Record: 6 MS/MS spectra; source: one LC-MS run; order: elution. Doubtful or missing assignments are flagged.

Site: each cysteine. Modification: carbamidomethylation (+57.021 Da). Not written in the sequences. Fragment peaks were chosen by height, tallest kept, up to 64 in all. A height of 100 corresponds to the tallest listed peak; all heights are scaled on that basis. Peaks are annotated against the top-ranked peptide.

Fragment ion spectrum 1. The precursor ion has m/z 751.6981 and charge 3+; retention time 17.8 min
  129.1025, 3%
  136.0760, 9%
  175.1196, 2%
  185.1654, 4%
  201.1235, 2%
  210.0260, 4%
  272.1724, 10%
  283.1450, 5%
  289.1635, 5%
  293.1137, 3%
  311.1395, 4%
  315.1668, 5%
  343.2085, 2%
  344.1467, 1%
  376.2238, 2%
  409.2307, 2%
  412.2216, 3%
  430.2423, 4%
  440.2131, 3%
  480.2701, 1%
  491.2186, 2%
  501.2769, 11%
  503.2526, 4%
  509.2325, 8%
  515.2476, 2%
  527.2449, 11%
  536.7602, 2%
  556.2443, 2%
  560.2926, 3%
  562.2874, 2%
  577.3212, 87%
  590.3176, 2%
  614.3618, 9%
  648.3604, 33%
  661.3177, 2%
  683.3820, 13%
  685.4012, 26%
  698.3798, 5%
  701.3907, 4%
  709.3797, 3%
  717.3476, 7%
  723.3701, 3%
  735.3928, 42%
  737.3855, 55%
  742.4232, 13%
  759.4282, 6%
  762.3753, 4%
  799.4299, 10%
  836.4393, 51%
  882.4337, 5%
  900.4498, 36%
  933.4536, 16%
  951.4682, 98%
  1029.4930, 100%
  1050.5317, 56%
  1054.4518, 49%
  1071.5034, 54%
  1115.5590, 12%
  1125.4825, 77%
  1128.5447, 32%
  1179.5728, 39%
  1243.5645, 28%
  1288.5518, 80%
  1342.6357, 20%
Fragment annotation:
175.12: y1 +R
272.17: y2 +P
409.23: y3 +H
480.27: y4 +A
577.32: y5 +P
289.16: y5++
648.36: y6 +A
735.39: y7 +S
836.44: y8 +T
951.47: y9 +D
1050.53: y10 +V
1179.57: y11 +E
1342.64: y12 +Y
560.29: y5-NH3
933.45: y9-H2O
315.17: int GGLS
344.15: int EVD
440.21: int PN(deam)GGL
503.25: int PLYE
527.24: int PN(deam)GGLS
717.35: int PLYEVD
136.08: imm Y
Assignment: SSPN(deam)GGLSPLYEVDTSAPAHPR [very likely, 90%]
Calculated mass: 2252.0709 Da

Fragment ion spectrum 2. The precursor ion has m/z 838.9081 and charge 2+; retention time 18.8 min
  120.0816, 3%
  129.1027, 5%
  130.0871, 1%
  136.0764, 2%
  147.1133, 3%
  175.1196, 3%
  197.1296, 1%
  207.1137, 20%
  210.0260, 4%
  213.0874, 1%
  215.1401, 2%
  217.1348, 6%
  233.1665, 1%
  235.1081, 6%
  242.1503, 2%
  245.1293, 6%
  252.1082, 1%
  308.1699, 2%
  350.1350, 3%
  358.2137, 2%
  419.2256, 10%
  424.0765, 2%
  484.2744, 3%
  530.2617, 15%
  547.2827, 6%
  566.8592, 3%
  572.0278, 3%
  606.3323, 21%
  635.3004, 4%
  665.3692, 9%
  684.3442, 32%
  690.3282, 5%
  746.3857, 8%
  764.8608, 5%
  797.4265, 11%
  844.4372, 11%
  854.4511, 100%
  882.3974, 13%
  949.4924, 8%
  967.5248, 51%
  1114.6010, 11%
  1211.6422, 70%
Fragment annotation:
147.11: y1 +K
419.23: y4 +NSA
547.28: y5 +Q
684.34: y6 +H
797.43: y7 +L
854.45: y8 +G
967.52: y9 +L
484.27: y9++
1114.60: y10 +F
1211.64: y11 +P
606.33: y11++
235.11: b2 +SF
350.14: b3 +D
129.10: y1-H2O
130.09: y1-NH3
530.26: y5-NH3
207.11: a2
213.09: int DP
217.13: int PF-CO
245.13: int PF
308.17: int GLH
358.21: int PFL
120.08: imm F
Assignment: SFDDPFLGLHQNSAK via the M+1 peak [near certain, 99%]
Calculated mass: 1674.8002 Da
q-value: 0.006

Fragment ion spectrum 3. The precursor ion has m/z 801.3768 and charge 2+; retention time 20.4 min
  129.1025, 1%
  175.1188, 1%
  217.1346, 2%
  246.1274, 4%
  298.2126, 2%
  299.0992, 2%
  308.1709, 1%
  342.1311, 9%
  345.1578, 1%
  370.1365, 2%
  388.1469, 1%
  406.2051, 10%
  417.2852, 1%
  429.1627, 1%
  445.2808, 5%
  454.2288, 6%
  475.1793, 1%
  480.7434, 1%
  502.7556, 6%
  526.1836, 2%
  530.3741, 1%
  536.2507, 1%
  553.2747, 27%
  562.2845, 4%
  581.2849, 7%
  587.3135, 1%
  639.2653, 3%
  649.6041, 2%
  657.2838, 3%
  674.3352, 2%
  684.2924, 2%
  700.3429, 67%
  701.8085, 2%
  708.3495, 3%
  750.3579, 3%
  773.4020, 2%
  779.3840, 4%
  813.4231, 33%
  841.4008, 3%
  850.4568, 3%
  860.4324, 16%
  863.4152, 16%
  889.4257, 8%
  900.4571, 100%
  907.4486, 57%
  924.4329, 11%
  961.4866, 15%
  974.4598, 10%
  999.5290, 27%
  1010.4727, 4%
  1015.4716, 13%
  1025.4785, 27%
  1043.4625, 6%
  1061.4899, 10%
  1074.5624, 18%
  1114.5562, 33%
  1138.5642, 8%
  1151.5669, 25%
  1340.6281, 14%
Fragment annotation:
175.12: y1 +R
406.21: y4 +GSS
553.27: y5 +F
700.34: y6 +F
813.42: y7 +I
900.46: y8 +S
999.53: y9 +V
1114.56: y10 +D
536.25: y5-NH3
342.13: int PED
429.16: int SPED
Assignment: GNSPEDVSIFFGSSR via the M+3 peak [toss-up, 60%] / GN(deam)SPEDVSIFFGSSR via the M+2 peak [toss-up, 40%]

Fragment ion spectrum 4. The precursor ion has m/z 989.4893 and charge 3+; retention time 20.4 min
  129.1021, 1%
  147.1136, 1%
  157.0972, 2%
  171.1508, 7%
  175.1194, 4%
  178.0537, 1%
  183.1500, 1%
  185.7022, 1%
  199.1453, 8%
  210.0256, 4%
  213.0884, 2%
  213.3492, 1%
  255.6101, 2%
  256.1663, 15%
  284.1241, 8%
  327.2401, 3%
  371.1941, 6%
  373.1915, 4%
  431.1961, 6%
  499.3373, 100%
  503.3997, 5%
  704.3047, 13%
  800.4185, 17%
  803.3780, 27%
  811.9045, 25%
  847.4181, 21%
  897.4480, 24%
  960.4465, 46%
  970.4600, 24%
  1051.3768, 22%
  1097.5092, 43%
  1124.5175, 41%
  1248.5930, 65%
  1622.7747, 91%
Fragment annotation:
175.12: y1 +R
499.34: y4 +PVK
800.42: y7 +EGD
960.45: y8 +C
1097.51: y9 +H
1622.77: y14
811.90: y14++
847.42: y15++ +A
1248.59: y22++
199.15: b2 +VV
256.17: b3 +G
803.38: y14-NH3++
171.15: a2
129.10: int VG-CO
157.10: int VG
213.09: int DP
284.12: int PGE
371.19: int VGVD
373.19: int CIV
704.30: int PGEFCI
Assignment: VVGVDPGEFCIVAPDTVIHCEGDPVKR via the M+1 peak [very likely, 90%]
Calculated mass: 2964.4474 Da
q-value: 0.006

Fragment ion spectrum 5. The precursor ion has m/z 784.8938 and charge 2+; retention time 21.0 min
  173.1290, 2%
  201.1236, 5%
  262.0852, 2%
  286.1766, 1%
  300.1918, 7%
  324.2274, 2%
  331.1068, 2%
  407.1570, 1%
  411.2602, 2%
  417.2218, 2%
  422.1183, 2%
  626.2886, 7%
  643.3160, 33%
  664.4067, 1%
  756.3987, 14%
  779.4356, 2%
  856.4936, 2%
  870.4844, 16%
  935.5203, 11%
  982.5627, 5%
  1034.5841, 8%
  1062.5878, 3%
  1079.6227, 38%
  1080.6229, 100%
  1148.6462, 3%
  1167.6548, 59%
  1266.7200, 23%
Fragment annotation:
664.41: y5
779.44: y6 +D
935.52: y8 +GV
1034.58: y9 +V
262.09: b2 +TC
422.12: b3 +C
Assignment: TCCLVGVDQYLLK [very likely, 90%]
Calculated mass: 1567.7738 Da

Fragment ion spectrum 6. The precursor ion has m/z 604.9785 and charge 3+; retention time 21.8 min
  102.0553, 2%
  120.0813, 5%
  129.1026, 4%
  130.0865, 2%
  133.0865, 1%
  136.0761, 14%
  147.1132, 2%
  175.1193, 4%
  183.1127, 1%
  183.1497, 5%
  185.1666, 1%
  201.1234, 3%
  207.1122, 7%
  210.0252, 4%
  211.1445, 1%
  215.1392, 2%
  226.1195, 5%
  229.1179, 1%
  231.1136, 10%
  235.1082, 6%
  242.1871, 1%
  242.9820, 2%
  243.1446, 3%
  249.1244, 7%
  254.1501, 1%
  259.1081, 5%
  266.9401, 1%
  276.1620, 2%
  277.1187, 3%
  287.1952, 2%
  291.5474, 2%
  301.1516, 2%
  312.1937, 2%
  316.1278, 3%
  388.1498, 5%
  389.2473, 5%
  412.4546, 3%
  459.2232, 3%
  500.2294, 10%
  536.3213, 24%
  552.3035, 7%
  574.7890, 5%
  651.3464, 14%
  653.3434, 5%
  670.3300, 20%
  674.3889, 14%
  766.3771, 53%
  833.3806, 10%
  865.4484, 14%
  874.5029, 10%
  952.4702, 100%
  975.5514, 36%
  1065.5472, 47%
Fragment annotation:
175.12: y1 +R
276.16: y2 +T
389.25: y3 +L
536.32: y4 +F
651.35: y5 +D
766.38: y6 +D
865.45: y7 +V
952.47: y8 +S
1065.55: y9 +L
277.12: b2 +EF
259.11: b2-H2O
388.15: b3-H2O
102.06: a1
249.12: a2
183.11: int LS-H2O
201.12: int LS
215.14: int LT
229.12: int EV
242.19: int KL
243.14: int NK
120.08: imm F
Assignment: EFEVNKLSVDDFLTR via the M+1 peak [near certain, 99%]
Calculated mass: 1810.9101 Da
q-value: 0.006

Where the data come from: The study covers Toxoplasma gondii RH and Toxoplasma gondii PRU. Recorded for this sample: genotype: HA-Flag-tagged MORC, ku80 knockout; material: parasite cell extract, affinity purified eluate gel band; treatment: anti-FLAG pull-down of MORC. Proteolysis: trypsin.